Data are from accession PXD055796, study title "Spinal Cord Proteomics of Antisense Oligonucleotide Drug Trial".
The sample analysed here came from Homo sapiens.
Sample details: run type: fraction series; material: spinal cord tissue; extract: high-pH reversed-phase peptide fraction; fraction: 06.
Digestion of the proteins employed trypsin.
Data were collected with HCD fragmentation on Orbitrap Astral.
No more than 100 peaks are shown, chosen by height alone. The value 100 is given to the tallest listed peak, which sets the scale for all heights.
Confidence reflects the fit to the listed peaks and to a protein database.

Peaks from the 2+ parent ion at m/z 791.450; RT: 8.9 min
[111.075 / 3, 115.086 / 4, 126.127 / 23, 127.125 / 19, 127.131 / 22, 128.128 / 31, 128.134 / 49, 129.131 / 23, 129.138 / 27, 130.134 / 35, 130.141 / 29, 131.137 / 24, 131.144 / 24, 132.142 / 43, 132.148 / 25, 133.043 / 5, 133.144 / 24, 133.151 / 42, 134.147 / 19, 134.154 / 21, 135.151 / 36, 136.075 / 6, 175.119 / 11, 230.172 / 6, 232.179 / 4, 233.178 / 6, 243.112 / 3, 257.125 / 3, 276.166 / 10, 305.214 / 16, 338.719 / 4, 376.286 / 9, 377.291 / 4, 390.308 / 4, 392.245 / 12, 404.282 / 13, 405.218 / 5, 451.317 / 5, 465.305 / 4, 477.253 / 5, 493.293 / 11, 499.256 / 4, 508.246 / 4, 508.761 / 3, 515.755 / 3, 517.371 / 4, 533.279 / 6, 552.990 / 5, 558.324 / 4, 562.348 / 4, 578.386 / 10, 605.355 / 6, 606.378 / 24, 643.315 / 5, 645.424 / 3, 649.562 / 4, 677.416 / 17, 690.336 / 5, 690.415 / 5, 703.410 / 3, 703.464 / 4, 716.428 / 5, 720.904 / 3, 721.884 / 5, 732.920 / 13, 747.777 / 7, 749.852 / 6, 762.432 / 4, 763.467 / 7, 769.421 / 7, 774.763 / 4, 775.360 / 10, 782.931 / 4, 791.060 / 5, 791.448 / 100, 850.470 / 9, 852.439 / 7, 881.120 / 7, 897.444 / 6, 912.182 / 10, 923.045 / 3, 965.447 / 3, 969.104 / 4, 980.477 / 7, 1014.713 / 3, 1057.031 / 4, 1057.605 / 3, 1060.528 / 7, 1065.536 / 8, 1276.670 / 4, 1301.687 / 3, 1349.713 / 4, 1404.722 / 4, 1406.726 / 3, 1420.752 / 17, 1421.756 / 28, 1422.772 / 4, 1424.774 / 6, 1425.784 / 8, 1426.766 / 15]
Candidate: [TMTpro]-VLQYLQQETR, strong, 90%
PTMs: a TMTpro tag on the N-terminus
Chemical formula: C64[13C]7H117N17[15N]2O21
Calculated mass: 1580.8847 Da
Residues the ladder does not order: Y4-E8
Matched peaks:
ion	m/z
tag reporter	126.127
tag reporter	127.125
tag reporter	127.131
tag reporter	128.128
tag reporter	128.134
tag reporter	129.131
tag reporter	129.138
tag reporter	130.134
tag reporter	130.141
tag reporter	131.137
tag reporter	131.144
tag reporter	132.142
tag reporter	132.148
tag reporter	133.144
tag reporter	133.151
tag reporter	134.147
tag reporter	134.154
tag reporter	135.151
imm. Y	136.075
y1	175.119
y2	276.166
tag ion	305.214
a1	376.286
a1+i	377.291
b1	404.282
b2	517.371
y5-H2O	643.315
b3	645.424
parent-NH3²⁺	782.931
parent²⁺	791.448
y8	1065.536